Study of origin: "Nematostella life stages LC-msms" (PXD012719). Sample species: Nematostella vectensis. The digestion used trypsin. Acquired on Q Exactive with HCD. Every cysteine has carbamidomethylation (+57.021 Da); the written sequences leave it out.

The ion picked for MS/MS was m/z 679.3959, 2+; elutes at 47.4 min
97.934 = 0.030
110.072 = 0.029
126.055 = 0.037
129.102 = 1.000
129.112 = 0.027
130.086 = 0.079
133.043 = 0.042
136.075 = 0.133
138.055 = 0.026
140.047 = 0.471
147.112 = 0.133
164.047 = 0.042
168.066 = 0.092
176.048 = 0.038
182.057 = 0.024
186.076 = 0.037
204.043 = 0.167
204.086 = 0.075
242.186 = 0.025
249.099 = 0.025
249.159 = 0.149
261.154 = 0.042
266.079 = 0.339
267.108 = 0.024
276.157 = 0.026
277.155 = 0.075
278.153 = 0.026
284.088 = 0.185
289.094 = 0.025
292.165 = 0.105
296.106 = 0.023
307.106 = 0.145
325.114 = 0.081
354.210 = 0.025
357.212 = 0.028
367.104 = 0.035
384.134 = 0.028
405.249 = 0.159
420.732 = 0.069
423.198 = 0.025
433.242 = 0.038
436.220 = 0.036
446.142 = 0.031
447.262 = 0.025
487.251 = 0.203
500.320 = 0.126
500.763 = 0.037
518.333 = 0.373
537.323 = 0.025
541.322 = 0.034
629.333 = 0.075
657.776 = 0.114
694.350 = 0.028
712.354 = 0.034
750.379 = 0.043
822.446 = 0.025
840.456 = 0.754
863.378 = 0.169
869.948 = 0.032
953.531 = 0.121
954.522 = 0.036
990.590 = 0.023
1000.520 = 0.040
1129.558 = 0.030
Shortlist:
  IYKIPAGKPENK [almost certain]
Elemental formula: C63H104N16O17
Monoisotopic mass: 1356.7765 Da
Explained intensity: 53%
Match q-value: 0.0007
Taxon: Nematostella vectensis
Measured neutral mass: 1356.777 Da
Residues the ladder does not order: I1-Y2, P5-K8, P9-E10
Peak annotations: 147.112 (y1) | 261.154 (y2) | 487.251 (y4) | 840.456 (y8) | 420.732 (y8 2+) | 953.531 (y9) | 541.322 (y10 2+) | 277.155 (b2) | 405.249 (b3) | 518.333 (b4) | 129.102 (y1-H2O) | 130.086 (y1-NH3) | 822.446 (y8-H2O) | 500.320 (b4-H2O) | 249.159 (a2) | 354.210 (PAGK internal) | 136.075 (imm Y)